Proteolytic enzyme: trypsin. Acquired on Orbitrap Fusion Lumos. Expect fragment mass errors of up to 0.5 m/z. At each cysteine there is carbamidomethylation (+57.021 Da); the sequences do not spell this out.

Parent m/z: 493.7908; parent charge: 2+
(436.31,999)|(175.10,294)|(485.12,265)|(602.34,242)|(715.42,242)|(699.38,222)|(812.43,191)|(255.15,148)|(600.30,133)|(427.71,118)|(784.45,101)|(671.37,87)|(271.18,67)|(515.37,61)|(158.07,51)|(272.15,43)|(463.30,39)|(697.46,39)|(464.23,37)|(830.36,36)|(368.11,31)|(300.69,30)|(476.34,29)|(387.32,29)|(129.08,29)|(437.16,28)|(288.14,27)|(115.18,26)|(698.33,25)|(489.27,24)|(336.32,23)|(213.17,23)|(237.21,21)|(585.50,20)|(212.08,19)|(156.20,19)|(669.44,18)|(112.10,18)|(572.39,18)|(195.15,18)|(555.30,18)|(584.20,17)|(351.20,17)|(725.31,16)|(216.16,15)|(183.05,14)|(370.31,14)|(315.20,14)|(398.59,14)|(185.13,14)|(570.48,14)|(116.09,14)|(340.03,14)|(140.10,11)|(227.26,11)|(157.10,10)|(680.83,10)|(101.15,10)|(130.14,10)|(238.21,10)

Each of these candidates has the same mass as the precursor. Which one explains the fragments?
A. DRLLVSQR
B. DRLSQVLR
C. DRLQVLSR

Best fit: B

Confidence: 0.99
Annotated peaks: {"y1+": 175.10, "y2+": 288.14, "y3+": 387.32, "y4+": 515.37, "y5+": 602.34, "y6+": 715.42, "y7++": 436.31, "b2+": 272.15, "b5+": 600.30, "b5++": 300.69, "b6+": 699.38, "b7+": 812.43, "y1-NH3+": 158.07, "y2-NH3+": 271.18, "y6-H2O+": 697.46, "b2-NH3+": 255.15, "b3-NH3+": 368.11, "a6+": 671.37, "a7+": 784.45, "y7-H2O++ or y7-NH3++": 427.71}